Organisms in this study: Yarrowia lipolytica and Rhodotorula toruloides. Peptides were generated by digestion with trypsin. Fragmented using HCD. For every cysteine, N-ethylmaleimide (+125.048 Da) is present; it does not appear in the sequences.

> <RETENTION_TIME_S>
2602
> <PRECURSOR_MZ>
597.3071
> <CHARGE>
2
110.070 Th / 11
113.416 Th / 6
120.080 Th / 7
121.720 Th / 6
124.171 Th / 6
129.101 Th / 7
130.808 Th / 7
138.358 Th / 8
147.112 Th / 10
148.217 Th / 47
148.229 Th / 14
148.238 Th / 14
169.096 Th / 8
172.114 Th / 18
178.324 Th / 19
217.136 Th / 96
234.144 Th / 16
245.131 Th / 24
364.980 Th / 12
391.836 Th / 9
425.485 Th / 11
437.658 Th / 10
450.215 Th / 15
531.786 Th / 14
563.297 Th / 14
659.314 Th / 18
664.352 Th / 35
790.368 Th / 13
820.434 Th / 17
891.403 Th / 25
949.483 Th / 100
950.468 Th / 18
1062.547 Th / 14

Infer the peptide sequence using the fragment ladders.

The neutral mass of the precursor (m/z 597.3071, 2+) is 1192.600 Da.

y series, read from the C-terminus, beginning at water plus a proton (19.018):
y1 147.112: +128.094 = K
y2 234.144: +87.032 = S
y4 450.215: +216.071 = possibly D + T, or E + S
y5 563.297: +113.082 = L/I
y6 664.352: +101.055 = T
y? 820.434: +156.082 = possibly R, or G + V
y? 949.483: +129.049 = E
y? 1062.547: +113.064 = L/I
Subtract the last y ion from the whole peptide (MH+): 131.06 = M

These singly charged ions give only part of the sequence: MLE<gap 156.082>TL<gap 216.071>SK. L is written for L/I.

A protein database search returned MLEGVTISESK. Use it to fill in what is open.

- GV: calculated 156.090, observed 156.082
- SE: calculated 216.075, observed 216.071
Total: 1192.601 Da calculated, 1192.600 Da from the precursor.

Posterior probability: 99%
What each peak is: y9 949.483, a2 217.136, y6 664.352, b2 245.131, y8 820.434, y2 234.144, y4 450.215, y10 1062.547, y10 2+ 531.786, y5 563.297, y1 147.112, y1-H2O 129.101